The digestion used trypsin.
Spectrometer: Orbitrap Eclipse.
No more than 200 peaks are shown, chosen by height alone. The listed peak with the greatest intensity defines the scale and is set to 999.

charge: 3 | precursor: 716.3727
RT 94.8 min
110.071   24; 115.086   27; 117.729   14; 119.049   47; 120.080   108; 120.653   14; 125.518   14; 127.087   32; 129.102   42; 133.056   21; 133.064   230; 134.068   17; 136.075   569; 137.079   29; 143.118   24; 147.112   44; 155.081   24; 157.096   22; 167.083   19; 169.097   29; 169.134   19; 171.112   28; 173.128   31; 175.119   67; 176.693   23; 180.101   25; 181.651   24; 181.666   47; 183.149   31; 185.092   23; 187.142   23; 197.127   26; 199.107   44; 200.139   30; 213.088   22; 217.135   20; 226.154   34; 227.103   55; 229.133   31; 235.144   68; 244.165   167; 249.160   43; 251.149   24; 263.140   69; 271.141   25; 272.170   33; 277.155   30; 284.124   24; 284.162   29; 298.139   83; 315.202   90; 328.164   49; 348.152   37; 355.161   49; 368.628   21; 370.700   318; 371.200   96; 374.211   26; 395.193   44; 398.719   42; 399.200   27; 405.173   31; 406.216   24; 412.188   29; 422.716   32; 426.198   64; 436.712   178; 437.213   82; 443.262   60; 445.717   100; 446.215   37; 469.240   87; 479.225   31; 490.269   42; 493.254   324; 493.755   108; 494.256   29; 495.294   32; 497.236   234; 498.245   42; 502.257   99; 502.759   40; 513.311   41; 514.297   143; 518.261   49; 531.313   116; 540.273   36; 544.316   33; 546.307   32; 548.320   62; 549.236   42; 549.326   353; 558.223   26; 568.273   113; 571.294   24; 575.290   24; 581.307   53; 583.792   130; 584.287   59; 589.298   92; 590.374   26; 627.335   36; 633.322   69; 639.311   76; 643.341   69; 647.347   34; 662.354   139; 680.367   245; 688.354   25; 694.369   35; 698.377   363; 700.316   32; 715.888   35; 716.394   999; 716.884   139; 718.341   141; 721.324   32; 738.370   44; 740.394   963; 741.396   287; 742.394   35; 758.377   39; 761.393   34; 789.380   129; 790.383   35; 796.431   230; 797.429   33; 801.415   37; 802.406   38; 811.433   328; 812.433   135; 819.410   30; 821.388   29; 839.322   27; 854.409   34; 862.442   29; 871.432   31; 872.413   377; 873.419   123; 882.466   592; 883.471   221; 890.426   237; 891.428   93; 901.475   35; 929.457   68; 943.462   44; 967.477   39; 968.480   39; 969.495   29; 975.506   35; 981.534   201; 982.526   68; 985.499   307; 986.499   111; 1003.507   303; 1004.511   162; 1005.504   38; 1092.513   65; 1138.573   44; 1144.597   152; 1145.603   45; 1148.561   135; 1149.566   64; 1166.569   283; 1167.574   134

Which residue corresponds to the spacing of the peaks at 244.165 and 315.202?
Observed 71.037, residue mass 71.037, matched to alanine (A).

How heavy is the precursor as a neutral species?
2146.096 Da, obtained as 3 × (m/z − 1.00728).

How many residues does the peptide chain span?
Peptide length = 22 residues.

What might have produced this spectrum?
PSYGLAEATLYVAAPEAGAAPK - 0.99

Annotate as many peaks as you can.
129.102 (y1-18), 136.075 (Imm-Y), 137.079 (Imm-Y isotope), 143.118 (int(GL-28)), 147.112 (y1), 157.096 (a2), 167.083 (b2-18), 169.097 (int(AP)), 171.112 (int(GL)), 185.092 (b2), 199.107 (int(PE-28)), 226.154 (y2-18), 227.103 (int(PE)), 235.144 (int(YV-28)), 244.165 (y2), 249.160 (int(LY-28)), 263.140 (int(YV)), 271.141 (int(AGAA)), 277.155 (int(LY)), 298.139 (int(APE)), 315.202 (y3), 348.152 (b3), 355.161 (int(PEAG)), 370.700 (y8^2), 371.200 (y8^2 isotope), 405.173 (b4), 406.216 (y9^2), 426.198 (int(PEAGA)), 443.262 (y5), 497.236 (int(PEAGAA)), 514.297 (y6), 518.261 (b5), 589.298 (b6), 643.341 (y7), 718.341 (b7), 740.394 (y8), 741.396 (y8 isotope), 742.394 (y8 2nd isotope), 789.380 (b8), 790.383 (b8 isotope), 811.433 (y9), 812.433 (y9 isotope), 872.413 (b9-18), 873.419 (b9-18 isotope), 882.466 (y10), 883.471 (y10 isotope), 890.426 (b9), 891.428 (b9 isotope), 981.534 (y11), 985.499 (b10-18), 986.499 (b10-18 isotope), 1003.507 (b10), 1004.511 (b10 isotope), 1138.573 (a11), 1144.597 (y12), 1145.603 (y12 isotope), 1148.561 (b11-18), 1149.566 (b11-18 isotope), 1166.569 (b11), 1167.574 (b11 isotope)

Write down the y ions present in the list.
y1, y2, y3, y5, y6, y7, y8, y9, y10, y11 and y12.

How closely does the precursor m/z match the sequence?
Calculated m/z 716.3722 implies an error of +0.8 ppm.